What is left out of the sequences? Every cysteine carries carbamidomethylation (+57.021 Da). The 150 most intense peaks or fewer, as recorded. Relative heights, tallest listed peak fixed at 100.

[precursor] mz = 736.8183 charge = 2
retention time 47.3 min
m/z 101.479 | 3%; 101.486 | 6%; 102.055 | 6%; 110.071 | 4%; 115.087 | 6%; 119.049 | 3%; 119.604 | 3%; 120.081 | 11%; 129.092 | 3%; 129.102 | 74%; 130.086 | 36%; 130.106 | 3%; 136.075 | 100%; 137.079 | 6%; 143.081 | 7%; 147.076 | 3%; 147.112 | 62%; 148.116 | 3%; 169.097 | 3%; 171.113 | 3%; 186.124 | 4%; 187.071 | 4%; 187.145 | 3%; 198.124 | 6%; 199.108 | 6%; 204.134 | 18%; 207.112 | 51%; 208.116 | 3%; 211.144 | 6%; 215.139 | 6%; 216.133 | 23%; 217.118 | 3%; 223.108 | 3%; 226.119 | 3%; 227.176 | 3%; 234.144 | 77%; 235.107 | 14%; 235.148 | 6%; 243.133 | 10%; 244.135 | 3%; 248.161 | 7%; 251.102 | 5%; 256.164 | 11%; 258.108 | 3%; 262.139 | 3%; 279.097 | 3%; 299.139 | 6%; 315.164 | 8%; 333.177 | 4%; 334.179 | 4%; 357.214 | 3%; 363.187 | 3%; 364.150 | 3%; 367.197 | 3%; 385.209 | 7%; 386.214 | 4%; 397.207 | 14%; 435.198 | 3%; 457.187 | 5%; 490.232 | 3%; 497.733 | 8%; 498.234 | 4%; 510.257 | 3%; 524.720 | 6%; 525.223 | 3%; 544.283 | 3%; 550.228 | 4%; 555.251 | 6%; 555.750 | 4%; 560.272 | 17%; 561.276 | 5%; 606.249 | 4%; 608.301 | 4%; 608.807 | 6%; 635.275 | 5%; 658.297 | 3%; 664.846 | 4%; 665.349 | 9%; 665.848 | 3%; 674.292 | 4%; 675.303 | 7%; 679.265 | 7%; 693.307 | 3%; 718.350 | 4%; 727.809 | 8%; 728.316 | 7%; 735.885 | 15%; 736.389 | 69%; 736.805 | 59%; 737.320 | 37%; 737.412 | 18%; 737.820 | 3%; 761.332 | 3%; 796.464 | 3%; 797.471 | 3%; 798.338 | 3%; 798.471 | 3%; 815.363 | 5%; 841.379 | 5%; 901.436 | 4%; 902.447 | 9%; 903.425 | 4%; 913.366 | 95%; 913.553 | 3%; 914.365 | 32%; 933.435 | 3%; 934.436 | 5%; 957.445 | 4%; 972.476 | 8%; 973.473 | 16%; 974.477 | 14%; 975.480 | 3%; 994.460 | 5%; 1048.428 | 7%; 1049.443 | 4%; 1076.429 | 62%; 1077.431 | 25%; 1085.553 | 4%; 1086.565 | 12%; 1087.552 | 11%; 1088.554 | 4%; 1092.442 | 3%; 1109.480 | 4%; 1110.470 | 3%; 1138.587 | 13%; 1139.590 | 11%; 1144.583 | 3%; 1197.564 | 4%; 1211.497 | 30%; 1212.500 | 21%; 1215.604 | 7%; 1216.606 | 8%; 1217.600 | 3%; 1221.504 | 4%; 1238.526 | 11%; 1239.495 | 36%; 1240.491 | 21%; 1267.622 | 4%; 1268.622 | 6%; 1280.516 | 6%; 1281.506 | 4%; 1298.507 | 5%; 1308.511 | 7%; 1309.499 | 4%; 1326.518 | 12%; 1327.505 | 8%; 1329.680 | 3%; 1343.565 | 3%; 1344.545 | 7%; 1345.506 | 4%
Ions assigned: Imm-E at 102.055 | Imm-F at 120.081 | y1-H2O at 129.102 | y1-NH3 at 130.086 | y1-H2O M+1 at 130.106 | Imm-Y at 136.075 | Imm-Y M+1 at 137.079 | y1 at 147.112 | y1 M+1 at 148.116 | a2 at 207.112 | a2 M+1 at 208.116 | y2-H2O at 216.133 | y2-NH3 at 217.118 | internal YS-CO at 223.108 | y2 at 234.144 | b2 at 235.107 | y2 M+1 at 235.148 | internal YS at 251.102 | internal YD at 279.097 | b3 at 364.150 | y3 at 397.207 | internal DRY at 435.198 | b7++ at 457.187 | y7++ at 497.733 | y7++ M+1 at 498.234 | internal DRYD at 550.228 | y8++ at 555.251 | y8++ M+1 at 555.750 | y4 at 560.272 | y4 M+1 at 561.276 | b5 at 635.275 | y5 at 675.303 | y10++ at 693.307 | p-H2O++ at 727.809 | p-H2O++ M+1 at 728.316 | b6 at 798.338 | b7 at 913.366 | b7 M+1 at 914.365 | y7 at 994.460 | a8 at 1048.428 | b8 at 1076.429 | b8 M+1 at 1077.431 | y8 at 1109.480 | a9 at 1211.497 | a9 M+1 at 1212.500 | y9 at 1238.526 | b9 at 1239.495 | b9 M+1 at 1240.491 | b10-H2O at 1308.511 | b10-NH3 at 1309.499 | b10 at 1326.518
Proposed sequence: SFEDRYDYYSK
Conf.: 99%
Formula: C67H89N15O23
Theoretical neutral mass: 1471.6256 Da
Mass error: -2.4 ppm
Matched intensity: 58%
Backbone bonds with an ion: 10 of 10
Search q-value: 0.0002
Observed mass: 1471.622 Da

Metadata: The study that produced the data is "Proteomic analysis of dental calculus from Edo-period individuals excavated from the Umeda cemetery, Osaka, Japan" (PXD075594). Sample details: organism: Homo sapiens; material: dental calculus (archaeological). Proteins were cut into peptides with trypsin. Instrument and fragmentation method: Q Exactive Plus, HCD.